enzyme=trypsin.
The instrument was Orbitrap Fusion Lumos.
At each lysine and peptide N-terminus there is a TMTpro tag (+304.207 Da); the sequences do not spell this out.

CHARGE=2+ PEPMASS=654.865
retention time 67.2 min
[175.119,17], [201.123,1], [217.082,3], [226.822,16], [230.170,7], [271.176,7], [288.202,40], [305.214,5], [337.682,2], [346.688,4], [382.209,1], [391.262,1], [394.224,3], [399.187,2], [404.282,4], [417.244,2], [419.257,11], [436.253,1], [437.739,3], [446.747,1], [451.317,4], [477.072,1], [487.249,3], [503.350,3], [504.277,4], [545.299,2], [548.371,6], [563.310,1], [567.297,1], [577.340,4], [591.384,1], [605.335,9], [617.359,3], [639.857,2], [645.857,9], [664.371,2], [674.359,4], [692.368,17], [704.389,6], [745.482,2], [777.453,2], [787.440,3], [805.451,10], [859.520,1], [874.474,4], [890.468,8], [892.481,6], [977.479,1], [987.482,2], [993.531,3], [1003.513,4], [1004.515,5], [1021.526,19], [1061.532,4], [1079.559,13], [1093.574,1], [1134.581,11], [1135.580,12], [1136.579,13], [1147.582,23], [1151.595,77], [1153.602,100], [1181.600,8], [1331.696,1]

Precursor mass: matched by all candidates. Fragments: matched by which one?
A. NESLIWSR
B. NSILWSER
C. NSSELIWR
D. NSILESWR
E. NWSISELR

Answer: E
Matched b and y ions: 3 for A, 3 for B, 3 for C, 3 for D and 13 for E.

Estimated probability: 99%
Assigned peaks: 288.202 y2+, 1021.526 b6+, 175.119 y1+, 692.368 b3+, 419.257 b1+, 805.451 b4+, 605.335 b2+, 645.857 p-H2O++, 890.468 y7+, 271.176 y2-NH3+, 704.389 y6+, 892.481 b5+, 305.214 intact tag, 1004.515 b6-H2O+ 13C, 874.474 b5-H2O+, 1003.513 b6-H2O+, 674.359 b3-H2O+, 577.340 a2+, 504.277 y4+, 617.359 y5+, 787.440 b4-H2O+, 993.531 a6+, 487.249 y4-NH3+, 664.371 a3+, 777.453 a4+, 417.244 y3+, 391.262 a1+